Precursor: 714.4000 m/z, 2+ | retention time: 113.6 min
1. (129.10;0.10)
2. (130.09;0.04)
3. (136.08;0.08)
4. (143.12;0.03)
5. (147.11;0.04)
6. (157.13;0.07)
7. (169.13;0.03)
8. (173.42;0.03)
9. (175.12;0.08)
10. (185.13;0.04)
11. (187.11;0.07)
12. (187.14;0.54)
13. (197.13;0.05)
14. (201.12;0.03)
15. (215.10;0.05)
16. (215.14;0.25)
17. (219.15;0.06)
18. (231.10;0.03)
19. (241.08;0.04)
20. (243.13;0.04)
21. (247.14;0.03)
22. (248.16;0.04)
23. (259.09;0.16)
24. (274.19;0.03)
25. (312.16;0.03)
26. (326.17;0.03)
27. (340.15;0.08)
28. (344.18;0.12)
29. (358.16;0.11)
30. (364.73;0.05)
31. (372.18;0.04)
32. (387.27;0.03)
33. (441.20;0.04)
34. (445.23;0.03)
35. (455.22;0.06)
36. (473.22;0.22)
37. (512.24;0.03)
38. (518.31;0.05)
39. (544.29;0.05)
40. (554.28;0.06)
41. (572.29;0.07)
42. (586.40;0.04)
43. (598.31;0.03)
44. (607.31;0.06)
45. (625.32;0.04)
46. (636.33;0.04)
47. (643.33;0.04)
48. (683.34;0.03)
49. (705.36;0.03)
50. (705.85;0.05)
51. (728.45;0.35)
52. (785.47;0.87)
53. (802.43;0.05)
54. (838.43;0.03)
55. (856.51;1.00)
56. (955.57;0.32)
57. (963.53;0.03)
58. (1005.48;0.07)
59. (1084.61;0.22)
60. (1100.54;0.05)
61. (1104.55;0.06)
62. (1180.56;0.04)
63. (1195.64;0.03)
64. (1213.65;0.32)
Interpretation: TIEEVAGPIMLVR 0.50; alternatively TIEEVAGPLMLVR 0.50
Leucine and isoleucine cannot be told apart here.
Precursor neutral mass: 1426.785 Da
Annotated peaks, assuming the first:
| m/z | ion |
|---|---|
| 175.12 | y1 |
| 274.19 | y2 |
| 387.27 | y3 |
| 518.31 | y4 |
| 728.45 | y6 |
| 364.73 | y6 2+ |
| 785.47 | y7 |
| 856.51 | y8 |
| 955.57 | y9 |
| 1084.61 | y10 |
| 1213.65 | y11 |
| 215.14 | b2 |
| 344.18 | b3 |
| 473.22 | b4 |
| 572.29 | b5 |
| 643.33 | b6 |
| 197.13 | b2-H2O |
| 326.17 | b3-H2O |
| 455.22 | b4-H2O |
| 554.28 | b5-H2O |
| 625.32 | b6-H2O |
| 187.14 | a2 |
| 445.23 | a4 |
| 231.10 | EE-CO internal |
| 241.08 | EE-H2O internal |
| 243.13 | IE internal |
| 259.09 | EE internal |
| 340.15 | EEV-H2O internal |
| 358.16 | EEV internal |
| 372.18 | IEE internal |

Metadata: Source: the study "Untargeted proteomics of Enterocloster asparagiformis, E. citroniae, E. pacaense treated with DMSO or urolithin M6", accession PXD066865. Experimental condition: material: cell lysate; treatment: vehicle (DMSO); time: 4 h. Digest: trypsin. MS used: Orbitrap Fusion.